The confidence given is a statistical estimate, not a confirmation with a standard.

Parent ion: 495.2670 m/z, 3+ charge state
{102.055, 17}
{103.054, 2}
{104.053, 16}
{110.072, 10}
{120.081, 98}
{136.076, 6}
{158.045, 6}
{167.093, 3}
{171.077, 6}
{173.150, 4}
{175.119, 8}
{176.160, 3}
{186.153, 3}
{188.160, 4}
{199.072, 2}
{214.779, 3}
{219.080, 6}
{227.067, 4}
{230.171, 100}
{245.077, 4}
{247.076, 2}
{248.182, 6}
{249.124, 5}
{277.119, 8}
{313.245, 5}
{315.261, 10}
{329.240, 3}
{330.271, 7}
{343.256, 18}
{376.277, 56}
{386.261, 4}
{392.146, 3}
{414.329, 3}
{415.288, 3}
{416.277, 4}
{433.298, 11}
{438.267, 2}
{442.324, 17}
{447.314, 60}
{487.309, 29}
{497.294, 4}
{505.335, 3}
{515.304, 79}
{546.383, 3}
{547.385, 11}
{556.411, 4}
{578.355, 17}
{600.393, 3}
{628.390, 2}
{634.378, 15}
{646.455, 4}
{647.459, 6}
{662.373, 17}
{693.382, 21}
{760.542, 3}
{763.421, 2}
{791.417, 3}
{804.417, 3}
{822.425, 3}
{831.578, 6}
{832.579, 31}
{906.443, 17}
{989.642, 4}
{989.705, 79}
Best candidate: (tmt)-GK(succ)FEDMAK(tmt)
Confidence in the match: high, 90%
Modifications: a TMT 6/10/11-plex tag on the N-terminus, succinylation on K2 and a TMT 6/10/11-plex tag on K8; Elemental formula: C60[13C]8H108N12[15N]2O20S; Monoisotopic mass: 1482.7794 Da; Matched intensity: 65%; Bonds covered: 6 of 7; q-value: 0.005; Neutral mass: 1482.779 Da
Annotated peaks: 102.055: imm(E) | 104.053: imm(M) | 120.081: imm(F) | 219.080: internal-DM-CO | 227.067: internal-ED-H2O | 230.171: whole tag | 245.077: internal-ED | 247.076: internal-DM | 249.124: internal-FE-CO | 277.119: internal-FE | 376.277: y1+ | 392.146: internal-FED | 447.314: y2+ | 487.309: a2+ | 497.294: b2-H2O+ | 515.304: b2+ | 578.355: y3+ | 634.378: a3+ | 662.373: b3+ | 693.382: y4+ | 763.421: a4+ | 791.417: b4+ | 804.417: y5-H2O+ | 822.425: y5+ | 906.443: b5+

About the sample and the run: The origin of the sample is Homo sapiens. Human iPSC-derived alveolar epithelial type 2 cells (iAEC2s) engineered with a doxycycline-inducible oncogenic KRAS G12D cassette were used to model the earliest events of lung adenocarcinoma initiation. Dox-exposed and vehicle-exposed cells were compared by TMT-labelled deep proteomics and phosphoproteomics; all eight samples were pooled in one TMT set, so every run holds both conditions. Experimental condition: strain: iPSC line with NKX2-1 GFP and SFTPC tdTomato reporters; material: iPSC-derived alveolar epithelial type 2 cells; genotype: doxycycline-inducible KRAS G12D in AAVS1; extract: whole proteome; tmt mix: doxycycline vs vehicle. Digested with trypsin. MS/MS acquired on Q Exactive HF-X. Where isotope peaks gave a fragment's charge, it was converted to its singly charged m/z.